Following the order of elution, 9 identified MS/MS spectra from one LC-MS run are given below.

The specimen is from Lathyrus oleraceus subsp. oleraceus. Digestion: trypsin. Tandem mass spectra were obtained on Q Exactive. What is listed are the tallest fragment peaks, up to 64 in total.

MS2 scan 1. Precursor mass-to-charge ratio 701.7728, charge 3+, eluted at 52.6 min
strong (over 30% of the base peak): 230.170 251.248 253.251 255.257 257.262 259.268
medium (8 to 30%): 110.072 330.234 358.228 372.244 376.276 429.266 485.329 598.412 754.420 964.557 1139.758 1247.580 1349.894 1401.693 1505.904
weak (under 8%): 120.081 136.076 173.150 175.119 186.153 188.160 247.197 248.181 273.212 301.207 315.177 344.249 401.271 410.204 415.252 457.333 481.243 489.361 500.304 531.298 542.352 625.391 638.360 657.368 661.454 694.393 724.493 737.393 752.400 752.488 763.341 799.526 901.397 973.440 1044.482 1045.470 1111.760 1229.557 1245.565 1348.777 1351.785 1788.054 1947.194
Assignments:
y1 175.119
tag ion 230.170
a1 273.212
b1 301.207
a2 344.249
b2 372.244
internal PPSQ 410.204
a3 457.333
internal PPSQA 481.243
b3 485.329
internal PSK[TMT6plex] 542.352
b4 598.412
y6 657.368
y7-NH3 737.393
internal PSK[TMT6plex]PL 752.488
y7 754.420
y9 964.557
a7 1111.760
b7 1139.758
b9 1349.894
y12 1505.904
Potential peptides:
1) [TMT6plex]-AALLPSK[TMT6plex]PLPPSQAVR | 0.99
Error: -0.7 ppm
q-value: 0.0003
Source protein: Hyaluronan/mRNA-binding protein domain-containing protein (KIW84_046335, A0A9D5AT22)
Measured neutral mass: 2102.297 Da

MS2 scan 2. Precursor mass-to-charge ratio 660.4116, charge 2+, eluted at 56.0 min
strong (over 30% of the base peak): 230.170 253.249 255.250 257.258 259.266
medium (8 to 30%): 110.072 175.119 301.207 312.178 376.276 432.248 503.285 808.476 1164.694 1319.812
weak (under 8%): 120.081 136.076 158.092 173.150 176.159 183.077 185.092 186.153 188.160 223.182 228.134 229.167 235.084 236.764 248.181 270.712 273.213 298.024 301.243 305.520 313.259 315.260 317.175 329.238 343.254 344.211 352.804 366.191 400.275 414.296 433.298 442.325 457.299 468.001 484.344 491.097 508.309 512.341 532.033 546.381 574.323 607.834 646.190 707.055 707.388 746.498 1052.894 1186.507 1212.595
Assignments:
tag ion 230.170
a1 273.213
b1 301.207
y1 376.276
b2 432.248
y2 433.298
b3 503.285
y3 546.381
b4 574.323
y5 746.498
precursor 1319.812
Potential peptides:
1) [TMT6plex]-AMAASLLGK[TMT6plex] | 0.90
Error: +2.9 ppm
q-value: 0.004
Source protein: DnaJ sub C grv2 (KIW84_041460, A0A9D5APA3)
Measured neutral mass: 1318.809 Da

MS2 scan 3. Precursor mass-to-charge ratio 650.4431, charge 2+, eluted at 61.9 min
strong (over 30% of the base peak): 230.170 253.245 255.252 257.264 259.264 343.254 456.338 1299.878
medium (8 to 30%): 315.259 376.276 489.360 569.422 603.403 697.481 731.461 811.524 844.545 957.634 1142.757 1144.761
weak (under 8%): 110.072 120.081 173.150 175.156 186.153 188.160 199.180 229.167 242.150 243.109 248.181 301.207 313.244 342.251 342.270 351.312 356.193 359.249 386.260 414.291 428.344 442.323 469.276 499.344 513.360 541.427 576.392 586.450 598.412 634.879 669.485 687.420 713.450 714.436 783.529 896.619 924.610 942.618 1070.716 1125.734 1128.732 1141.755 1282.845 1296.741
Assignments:
tag ion 230.170
a1 315.259
b1 343.254
internal LQN 356.193
y1-NH3 359.249
y1 376.276
a2 428.344
b2 456.338
internal LLQN 469.276
y2 489.360
a3 541.427
b3 569.422
y3 603.403
a4 669.485
b4 697.481
y4-H2O 713.450
y4-NH3 714.436
y4 731.461
a5 783.529
b5 811.524
y5 844.545
a6 896.619
b6 924.610
y6 957.634
precursor 1299.878
Potential peptides:
1) [TMT6plex]-LLLQNLK[TMT6plex] | 0.99
Error: +1.9 ppm
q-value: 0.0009
Measured neutral mass: 1298.872 Da

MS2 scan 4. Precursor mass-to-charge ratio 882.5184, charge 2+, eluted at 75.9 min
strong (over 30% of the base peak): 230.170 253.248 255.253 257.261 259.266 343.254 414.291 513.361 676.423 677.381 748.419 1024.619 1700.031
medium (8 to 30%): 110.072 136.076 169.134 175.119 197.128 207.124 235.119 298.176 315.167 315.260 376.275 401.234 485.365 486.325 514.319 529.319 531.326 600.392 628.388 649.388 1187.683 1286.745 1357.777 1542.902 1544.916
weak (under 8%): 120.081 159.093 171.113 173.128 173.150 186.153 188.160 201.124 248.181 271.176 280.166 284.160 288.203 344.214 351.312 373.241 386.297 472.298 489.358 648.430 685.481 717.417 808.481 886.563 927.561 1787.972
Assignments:
Y immonium 136.076
y1 175.119
tag ion 230.170
y2-NH3 271.176
internal PLS-H2O 280.166
y2 288.203
internal PLS 298.176
a1 315.260
b1 343.254
a2 386.297
b2 414.291
a3 485.365
b3 513.361
y5 531.326
a4 648.430
b4 676.423
b6 886.563
y9-CH4SO 927.561
y10-CH4SO 1024.619
y11-CH4SO 1187.683
y12-CH4SO 1286.745
y13-CH4SO 1357.777
Potential peptides:
1) [TMT6plex]-LAVYPLSLM[Oxidation]GVSIR | 0.99
Error: +0.2 ppm
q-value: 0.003
Source protein: Isocitrate lyase (KIW84_036285, A0A9D4Y472)
Measured neutral mass: 1763.022 Da

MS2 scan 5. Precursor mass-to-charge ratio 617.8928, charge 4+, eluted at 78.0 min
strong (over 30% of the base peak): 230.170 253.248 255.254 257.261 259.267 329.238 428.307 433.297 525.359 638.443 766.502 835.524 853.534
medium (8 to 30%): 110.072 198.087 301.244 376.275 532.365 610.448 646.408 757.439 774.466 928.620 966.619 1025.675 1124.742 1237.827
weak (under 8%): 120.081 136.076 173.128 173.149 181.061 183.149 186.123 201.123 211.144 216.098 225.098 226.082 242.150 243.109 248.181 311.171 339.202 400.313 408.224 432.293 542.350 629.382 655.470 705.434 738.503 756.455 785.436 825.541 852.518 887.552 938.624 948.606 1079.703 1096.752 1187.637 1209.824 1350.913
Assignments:
H immonium 110.072
Y immonium 136.076
tag ion 230.170
y1 376.275
y4 705.434
b4 928.620
b5 1025.675
a6 1096.752
b6 1124.742
b7 1237.827
b8 1350.913
Potential peptides:
1) [TMT6plex]-LK[TMT6plex]VEPVLLHYLSEIK[TMT6plex] | 0.90
Error: +1.4 ppm
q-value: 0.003
Source protein: Uncharacterized protein (KIW84_075956, A0A9D4VXT3)
Measured neutral mass: 2467.542 Da

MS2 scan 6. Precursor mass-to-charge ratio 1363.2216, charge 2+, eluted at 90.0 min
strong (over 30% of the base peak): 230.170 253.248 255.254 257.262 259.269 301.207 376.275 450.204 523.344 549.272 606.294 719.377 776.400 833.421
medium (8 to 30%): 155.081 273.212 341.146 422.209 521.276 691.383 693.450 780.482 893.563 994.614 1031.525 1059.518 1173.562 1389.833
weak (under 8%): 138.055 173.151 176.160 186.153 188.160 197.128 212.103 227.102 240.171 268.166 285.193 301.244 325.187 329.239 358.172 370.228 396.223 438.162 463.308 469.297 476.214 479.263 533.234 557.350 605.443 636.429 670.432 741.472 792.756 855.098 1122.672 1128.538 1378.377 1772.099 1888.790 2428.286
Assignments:
internal GP 155.081
internal GGP 212.103
internal PE 227.102
tag ion 230.170
internal PGI 268.166
a1 273.212
b1 301.207
internal IGGP 325.187
internal PEN 341.146
y1 376.275
internal PGIQ 396.223
a2 422.209
b2 450.204
a3 521.276
y2 523.344
b3 549.272
b4 606.294
y3 636.429
a5 691.383
y4 693.450
b5 719.377
b6 776.400
y5 780.482
b7 833.421
y6 893.563
y7 994.614
a9 1031.525
b9 1059.518
y8 1122.672
b10 1173.562
y11 1389.833
Potential peptides:
1) [+229.1629]-AC[+45.9877]VGIGGPENYPGIQTLSGLFK[+229.1629] | 0.90
Measured neutral mass: 2724.429 Da

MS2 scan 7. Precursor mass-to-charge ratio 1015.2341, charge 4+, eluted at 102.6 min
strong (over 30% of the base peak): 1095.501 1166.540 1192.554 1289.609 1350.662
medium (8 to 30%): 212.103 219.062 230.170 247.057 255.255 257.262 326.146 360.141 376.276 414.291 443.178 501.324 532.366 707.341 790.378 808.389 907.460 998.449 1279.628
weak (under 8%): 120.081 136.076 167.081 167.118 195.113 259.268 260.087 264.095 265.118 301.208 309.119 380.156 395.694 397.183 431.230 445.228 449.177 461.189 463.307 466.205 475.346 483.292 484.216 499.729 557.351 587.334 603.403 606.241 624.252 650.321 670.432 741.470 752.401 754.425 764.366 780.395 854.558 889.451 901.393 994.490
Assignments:
Y immonium 136.076
internal PP-CO 167.118
internal PP 195.113
internal PN 212.103
internal PC[+45.9877]-CO 219.062
tag ion 230.170
internal PC[+45.9877] 247.057
internal TY 265.118
b1 301.208
internal PNN 326.146
y1 376.276
internal APNN 397.183
b2 414.291
y2 475.346
internal PNNAS 484.216
y7(2+) 499.729
b3 501.324
y3 532.366
y4 603.403
b4 650.321
b5 707.341
y5 752.401
a6 780.395
b6-H2O 790.378
b6 808.389
b7-H2O 889.451
y6 901.393
b7 907.460
b8 994.490
y7 998.449
y8 1095.501
y20-NH3(2+) 1166.540
y9 1192.554
y10 1289.609
Potential peptides:
1) [+229.1629]-ALSC[+45.9877]GTVSADLAPC[+45.9877]VTYLQAPNNASPPPPC[+45.9877]C[+45.9877]AGVK[+229.1629] | 0.90
Source protein: Non-specific lipid-transfer protein (A0A182DV18)
Measured neutral mass: 4056.907 Da

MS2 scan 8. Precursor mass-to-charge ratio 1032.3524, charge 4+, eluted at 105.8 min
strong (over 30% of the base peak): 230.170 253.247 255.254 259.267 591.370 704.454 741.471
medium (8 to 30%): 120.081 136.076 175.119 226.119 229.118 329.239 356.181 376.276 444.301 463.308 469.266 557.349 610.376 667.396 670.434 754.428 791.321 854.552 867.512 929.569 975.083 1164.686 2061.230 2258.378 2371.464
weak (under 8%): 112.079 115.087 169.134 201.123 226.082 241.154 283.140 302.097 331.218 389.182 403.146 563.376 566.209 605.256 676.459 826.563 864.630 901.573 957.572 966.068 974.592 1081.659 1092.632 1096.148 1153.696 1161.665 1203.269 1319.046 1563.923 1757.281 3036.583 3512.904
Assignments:
F immonium 120.081
Y immonium 136.076
y1 175.119
tag ion 230.170
internal DAD 302.097
b1 331.218
internal PQY 389.182
internal TDAD 403.146
b2 444.301
a3 563.376
b3 591.370
internal PQYTD 605.256
a4 676.459
b4 704.454
a6 901.573
b6 929.569
y14-NH3(2+) 966.068
y14(2+) 974.592
b7 1092.632
y8 1161.665
y15 2061.230
Potential peptides:
1) [TMT6plex]-TLFLPQYTDADFILVVLSGK[TMT6plex]ATLTVLK[TMT6plex]SNDR | 0.90
Error: +2.6 ppm
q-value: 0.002
Measured neutral mass: 4125.380 Da
Probable co-eluting peptide: [TMT6plex]-VLDLAIPVNRPGQIQSFLLSGNQNQQSILSGFSK[TMT6plex]/4 at m/z 1032.58, with y1 376.276, y2 463.308, b3 557.349, y3 610.376, y4 667.396, b4 670.434, b5 741.471, y5 754.428, b6 854.552, y6 867.512

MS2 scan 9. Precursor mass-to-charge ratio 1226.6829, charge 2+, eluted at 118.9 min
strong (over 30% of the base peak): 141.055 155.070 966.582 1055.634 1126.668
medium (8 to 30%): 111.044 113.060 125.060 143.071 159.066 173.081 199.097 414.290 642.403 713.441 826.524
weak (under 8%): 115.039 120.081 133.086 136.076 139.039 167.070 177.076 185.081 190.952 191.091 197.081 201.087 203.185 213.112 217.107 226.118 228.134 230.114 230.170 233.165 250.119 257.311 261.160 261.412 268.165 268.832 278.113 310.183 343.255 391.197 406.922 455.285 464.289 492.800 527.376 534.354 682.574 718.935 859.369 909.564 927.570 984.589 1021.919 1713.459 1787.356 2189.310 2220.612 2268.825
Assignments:
F immonium 120.081
Y immonium 136.076
internal AE 201.087
internal IN 228.134
internal TGA 230.114
tag ion 230.170
internal FI-CO 233.165
internal NY-CO 250.119
internal FI 261.160
internal NY 278.113
b1 343.255
internal INY 391.197
b2 414.290
b3 527.376
b4 642.403
b5 713.441
b6 826.524
b7-H2O 909.564
b7 927.570
b8-H2O 966.582
b8 984.589
b9 1055.634
b10 1126.668
Potential peptides:
1) [TMT6plex]-IAIDAITGAAIATAAEFINYLT | 0.90
Error: +2.0 ppm
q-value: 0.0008
Source protein: Outer envelope pore protein 16 (KIW84_057846, A0A9D4X498)
Measured neutral mass: 2451.351 Da